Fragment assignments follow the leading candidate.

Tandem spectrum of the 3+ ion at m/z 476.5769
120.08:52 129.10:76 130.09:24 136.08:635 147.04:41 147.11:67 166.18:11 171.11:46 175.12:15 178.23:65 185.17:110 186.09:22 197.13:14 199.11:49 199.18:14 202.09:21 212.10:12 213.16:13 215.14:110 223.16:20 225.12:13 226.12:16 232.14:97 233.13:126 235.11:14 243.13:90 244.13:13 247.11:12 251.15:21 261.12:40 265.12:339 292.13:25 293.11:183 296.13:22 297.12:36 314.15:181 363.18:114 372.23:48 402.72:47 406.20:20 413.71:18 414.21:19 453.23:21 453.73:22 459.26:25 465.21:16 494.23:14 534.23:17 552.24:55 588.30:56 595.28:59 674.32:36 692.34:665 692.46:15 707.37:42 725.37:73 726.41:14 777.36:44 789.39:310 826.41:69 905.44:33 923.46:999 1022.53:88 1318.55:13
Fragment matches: 923.46: y8, 136.08: imm Y, 265.12: a2, 293.11: b2, 363.18: y6^2, 215.14: internal EL-CO, 185.17: internal LV-CO, 243.13: internal EL, 1022.53: y9, 129.10: y1-H2O, 725.37: y6, 826.41: y7, 147.11: y1, 588.30: y5, 552.24: internal PTHES, 199.11: internal PT, 372.23: y3, 171.11: internal PT-CO, 905.44: y8-H2O, 459.26: y4, 130.09: y1-NH3, 453.73: y8-NH3^2, 453.23: y8-H2O^2, 406.20: b3, 414.21: y7^2 M+1, 413.71: y7^2, 226.12: internal PQ, 465.21: internal PTHE, 197.13: internal VP, 213.16: internal LV, 225.12: internal EL-H2O
Top hit: YELVPTHESPQK (confident)
Modifications: none
Precursor error: -0.3 ppm
Matched intensity: 62%
Bond coverage: 9 of 11
From protein: Protein windpipe (LOC113496895, A0A7E5VUR2)
Species: Trichoplusia ni
Observed mass: 1426.709 Da
Residues whose order the peaks leave open: Y1-E2, P10-Q11

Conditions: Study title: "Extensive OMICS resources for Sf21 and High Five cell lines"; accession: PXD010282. Species listed for the study: Spodoptera frugiperda and Trichoplusia ni. Conditions of this sample: strain: High Five; material: cells; extract: tryptic peptides, high pH reversed-phase prefractionated; method: MaxQuant Andromeda peak list, HCD FTMS. The protease used was trypsin. Where isotope peaks gave a fragment's charge, it was converted to its singly charged m/z.